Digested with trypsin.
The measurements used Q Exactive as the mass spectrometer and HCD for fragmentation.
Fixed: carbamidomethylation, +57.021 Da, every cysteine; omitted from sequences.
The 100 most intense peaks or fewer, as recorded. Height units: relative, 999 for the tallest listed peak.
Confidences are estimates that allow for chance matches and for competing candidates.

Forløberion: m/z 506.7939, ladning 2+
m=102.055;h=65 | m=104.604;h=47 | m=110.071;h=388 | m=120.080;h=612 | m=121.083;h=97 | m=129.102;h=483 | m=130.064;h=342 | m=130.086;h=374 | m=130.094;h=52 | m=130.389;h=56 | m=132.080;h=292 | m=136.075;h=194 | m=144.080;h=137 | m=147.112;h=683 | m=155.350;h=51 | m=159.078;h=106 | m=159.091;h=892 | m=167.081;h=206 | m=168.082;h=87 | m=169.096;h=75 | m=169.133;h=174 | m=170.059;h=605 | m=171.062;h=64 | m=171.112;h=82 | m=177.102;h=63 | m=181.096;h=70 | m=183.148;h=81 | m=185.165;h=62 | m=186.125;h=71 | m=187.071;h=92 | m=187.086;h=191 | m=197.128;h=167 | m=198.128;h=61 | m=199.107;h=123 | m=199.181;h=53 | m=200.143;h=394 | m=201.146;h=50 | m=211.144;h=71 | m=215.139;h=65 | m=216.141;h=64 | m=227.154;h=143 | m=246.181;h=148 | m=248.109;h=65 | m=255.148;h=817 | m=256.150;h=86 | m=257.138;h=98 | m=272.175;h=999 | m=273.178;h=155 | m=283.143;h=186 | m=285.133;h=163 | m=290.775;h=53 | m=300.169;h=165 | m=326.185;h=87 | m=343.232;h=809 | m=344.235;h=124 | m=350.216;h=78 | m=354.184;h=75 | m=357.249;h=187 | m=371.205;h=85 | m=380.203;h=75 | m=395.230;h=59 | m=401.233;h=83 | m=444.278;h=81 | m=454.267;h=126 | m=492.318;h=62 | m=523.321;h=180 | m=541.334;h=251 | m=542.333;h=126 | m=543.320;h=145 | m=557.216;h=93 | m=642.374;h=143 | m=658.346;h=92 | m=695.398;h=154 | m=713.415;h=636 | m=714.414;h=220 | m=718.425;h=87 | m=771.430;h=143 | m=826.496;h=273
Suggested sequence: WLATPTPVK
ID confidence: 0.99
Modifications: none; Calculated mass: 1011.5753 Da; Measured neutral mass: 1011.573 Da; Order not shown by the fragments: none
Peak identities:
129.102: y1-H2O
130.086: y1-NH3
147.112: y1
159.091: Imm-W
169.133: internal PV-CO
171.112: internal TP-CO
181.096: internal TP-H2O
197.128: internal PV
199.107: internal TP
246.181: y2
272.175: a2
273.178: a2 isotope
300.169: b2
343.232: y3
344.235: y3 isotope
371.205: b3
444.278: y4
523.321: y5-H2O
541.334: y5
542.333: y5 isotope
642.374: y6
695.398: y7-H2O
713.415: y7
714.414: y7 isotope
826.496: y8